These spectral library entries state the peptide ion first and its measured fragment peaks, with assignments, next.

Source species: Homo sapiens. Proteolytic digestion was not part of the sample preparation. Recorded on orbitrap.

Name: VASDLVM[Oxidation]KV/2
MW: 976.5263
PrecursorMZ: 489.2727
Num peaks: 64
70.065 4
72.082 100 imm(V)
84.045 4
84.082 4 imm(K-NH3)
86.097 15 imm(L/I)
101.072 2
102.056 4
110.072 3
120.081 2
129.103 12
136.076 22
140.072 3
143.118 56 a2
165.055 7
171.113 42 b2
182.082 19
185.093 3
200.104 2
203.067 2 int(SD)
203.103 2
212.140 4
213.088 2
218.122 2
246.182 11 y2
247.110 3 int(VM[Oxidation])
258.147 2 b3
263.140 2
269.114 7
274.105 2 int(ASD)
276.139 15 int(M[Oxidation]K)
291.097 3
316.152 5 int(SDL)
317.145 3
329.220 4 y3-CH4SO
360.197 2 int(LVM[Oxidation])
362.133 6
375.209 2 y3-H2O
387.189 3 int(ASDL)
393.217 19 y3
412.186 3
415.220 5 int(SDLV)
418.996 4
475.221 2 int(DLVM[Oxidation])
486.260 3 b5
492.287 10 y4
541.372 3 y5-CH4SO
546.259 3
562.254 4
605.370 10 y5
661.332 3
675.322 3
690.331 5
720.396 4 y6
743.434 17 y7-CH4SO
746.354 10
749.363 7
767.378 2
777.367 3
807.429 25 y7
814.473 7 y8-CH4SO
860.458 2 b8
878.469 13 y8
967.444 2
1093.510 5
Conf.: very high, 99%

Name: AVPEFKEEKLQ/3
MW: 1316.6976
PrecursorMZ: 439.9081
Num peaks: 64
101.072 4 imm(Q)
102.056 5 imm(E)
110.072 4
120.081 21 imm(F)
129.103 45
130.050 18 y1-NH3
131.081 2
136.062 11
136.076 36
143.118 100 a2
147.077 32 y1
166.087 4
171.113 24 b2
182.082 3
183.113 16
199.072 3
199.108 25 int(PE-CO)
201.123 7
218.369 5
227.103 38 int(PE)
240.135 4
249.124 2
260.160 10 y2
265.120 3
276.172 7 int(FK)
293.114 2
301.119 4
304.385 2
311.671 2
313.167 2
342.128 2
374.173 7 int(PEF)
388.255 4 y3
422.094 3
461.255 5 y7++
482.263 4
500.274 6 y4-NH3
501.271 3
502.262 2 int(PEFK)
516.775 5 y8-H2O++
517.297 11 y4
525.778 2 y8++
593.292 8
610.353 2
613.295 2
628.355 3
629.326 2
631.312 3 int(PEFKE)
646.341 16 y5
662.349 2
664.332 6
757.415 3 y6-NH3
760.350 2 int(PEFKEE)
765.389 2
774.434 12 y6
778.400 2
886.477 2
888.439 3
904.479 3 y7-NH3
921.509 15 y7
983.525 2
1001.528 2
1050.543 3 y8
1147.608 36 y9
Conf.: very high, 99%

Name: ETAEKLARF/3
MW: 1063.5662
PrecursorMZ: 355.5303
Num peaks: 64
74.059 15 imm(T)
84.045 58 imm(E-H2O)
84.081 36 imm(K-NH3)
86.097 58 imm(L/I)
88.040 4
91.058 69
102.056 29 a1
110.072 2
112.076 2
120.081 18 imm(F)
129.103 100
136.076 11
139.087 4
140.071 64
145.098 10
155.082 8
158.081 5
159.113 2
166.086 6 y1
168.066 4
173.093 26
183.113 5
185.092 37
195.076 5
201.087 14
201.122 7
203.103 2 a2
211.119 4
213.087 12 b2-H2O
216.135 2
220.282 3
222.124 3
238.118 9
240.135 23
246.156 12
259.077 4
266.114 4
268.978 11
275.147 7
284.125 3 b3-H2O
285.010 97
299.687 3
303.020 14
305.161 4 y2-NH3
317.706 9 y5++
322.188 11 y2
333.155 14
353.219 2
359.241 10
373.081 18
381.216 2
393.225 82 y3
395.202 2
399.733 7
424.255 2
487.337 4
506.310 93 y4
516.295 2
617.372 12 y5-NH3
634.403 37 y5
745.437 24 y6-H2O
763.443 14 y6
834.483 16 y7
1064.571 12 prec
Conf.: very high, 99%